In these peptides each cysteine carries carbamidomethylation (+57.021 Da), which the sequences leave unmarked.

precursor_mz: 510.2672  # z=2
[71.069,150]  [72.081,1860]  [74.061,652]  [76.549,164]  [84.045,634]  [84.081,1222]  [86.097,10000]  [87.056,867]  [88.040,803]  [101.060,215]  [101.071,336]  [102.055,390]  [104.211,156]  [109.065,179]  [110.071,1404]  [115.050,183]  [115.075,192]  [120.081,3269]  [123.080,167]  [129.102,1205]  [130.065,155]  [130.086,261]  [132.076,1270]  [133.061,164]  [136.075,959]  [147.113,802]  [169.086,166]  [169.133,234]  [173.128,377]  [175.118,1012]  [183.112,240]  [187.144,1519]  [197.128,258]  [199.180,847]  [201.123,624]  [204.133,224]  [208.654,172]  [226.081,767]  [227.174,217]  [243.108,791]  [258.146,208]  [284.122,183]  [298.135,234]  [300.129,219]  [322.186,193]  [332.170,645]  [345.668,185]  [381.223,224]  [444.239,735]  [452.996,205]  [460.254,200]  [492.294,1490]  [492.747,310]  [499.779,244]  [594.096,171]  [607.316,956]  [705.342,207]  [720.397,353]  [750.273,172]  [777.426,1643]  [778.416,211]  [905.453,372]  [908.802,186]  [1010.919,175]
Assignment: NQGLDGLFR, probability 99%
Elemental formula: C44H70N14O14; Calculated monoisotopic mass: 1018.5196 Da; Bonds covered: 6 of 8; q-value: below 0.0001; Species: Mus musculus; Observed mass: 1018.520 Da; Residues whose order the peaks leave open: N1-Q2, G6-L7
Fragment assignments:
84.045 → immonium Q-NH3
86.097 → immonium L/I
87.056 → a1
88.040 → immonium D
101.071 → immonium Q
120.081 → immonium F
175.118 → y1
226.081 → b2-NH3
243.108 → b2
300.129 → b3
322.186 → y2
444.239 → y8-H2O(2+)
492.294 → y4
607.316 → y5
720.397 → y6
777.426 → y7

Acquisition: This sample is of Mus musculus origin. Sample conditions: strain: Pkd1 flox/flox; Pax8rtTA; TetOCre; material: primary kidney cell culture; extract: anti-Anks3 immunoprecipitate, 75 kDa gel band. The proteins underwent trypsin digestion. Measured on Q Exactive Plus.